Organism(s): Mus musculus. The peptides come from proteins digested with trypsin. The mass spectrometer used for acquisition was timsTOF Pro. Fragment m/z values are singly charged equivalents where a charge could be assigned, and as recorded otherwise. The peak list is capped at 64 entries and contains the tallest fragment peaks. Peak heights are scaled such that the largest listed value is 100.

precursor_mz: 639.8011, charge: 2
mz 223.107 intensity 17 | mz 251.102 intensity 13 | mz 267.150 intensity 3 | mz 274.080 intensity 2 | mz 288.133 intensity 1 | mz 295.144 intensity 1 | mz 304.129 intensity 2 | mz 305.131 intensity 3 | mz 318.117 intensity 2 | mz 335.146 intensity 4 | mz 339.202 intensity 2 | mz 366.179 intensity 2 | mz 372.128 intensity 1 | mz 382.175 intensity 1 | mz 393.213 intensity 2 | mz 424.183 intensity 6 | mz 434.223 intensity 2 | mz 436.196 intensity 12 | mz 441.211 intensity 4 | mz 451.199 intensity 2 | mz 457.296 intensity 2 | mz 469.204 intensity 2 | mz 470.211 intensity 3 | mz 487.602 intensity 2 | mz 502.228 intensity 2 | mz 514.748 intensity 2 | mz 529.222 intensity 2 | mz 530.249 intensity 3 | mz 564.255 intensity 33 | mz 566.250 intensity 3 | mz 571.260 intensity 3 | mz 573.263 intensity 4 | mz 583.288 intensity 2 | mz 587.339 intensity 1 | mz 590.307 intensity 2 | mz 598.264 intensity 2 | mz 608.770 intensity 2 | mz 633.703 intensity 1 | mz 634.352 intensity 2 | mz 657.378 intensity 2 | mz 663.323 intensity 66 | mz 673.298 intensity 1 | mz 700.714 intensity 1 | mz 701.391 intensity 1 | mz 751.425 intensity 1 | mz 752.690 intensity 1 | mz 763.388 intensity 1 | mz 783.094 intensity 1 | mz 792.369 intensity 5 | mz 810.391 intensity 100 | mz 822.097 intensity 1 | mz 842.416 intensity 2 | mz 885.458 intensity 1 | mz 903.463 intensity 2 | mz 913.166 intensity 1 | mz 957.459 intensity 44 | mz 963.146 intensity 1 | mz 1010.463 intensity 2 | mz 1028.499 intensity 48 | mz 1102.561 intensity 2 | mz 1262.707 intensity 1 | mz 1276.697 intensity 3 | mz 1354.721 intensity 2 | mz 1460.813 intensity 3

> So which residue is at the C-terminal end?
R (arginine).

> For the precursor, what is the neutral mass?
1277.588 Da, calculated as (m/z − 1.00728) × 2.

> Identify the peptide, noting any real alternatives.
SYAFFVQTC(cam)R
Confidence in the match: high, 99%

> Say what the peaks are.
y2 +C(cam)R = 335.146, y3 +T = 436.196, y4 +Q = 564.255, y5 +V = 663.323, y6 +F = 810.391, y7 +F = 957.459, y8 +A = 1028.499, y8(2+) = 514.748, b2 +SY = 251.102, b4 +AF = 469.204, b3-H2O = 304.129, b4-H2O = 451.199, b5-H2O = 598.264, a2 = 223.107, a4 = 441.211, FF-CO internal = 267.150, FF internal = 295.144, AFF internal = 366.179, YAF internal = 382.175

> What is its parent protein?
High mobility group protein B1 (Hmgb1, P63158), residues 15 to 24; the same sequence is also encoded elsewhere (other genes: 1).

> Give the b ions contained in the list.
b2 and b4.

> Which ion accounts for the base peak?
At m/z 810.391 the ion is y6, which denotes the last 6 residues (FVQTCR), charge 1+.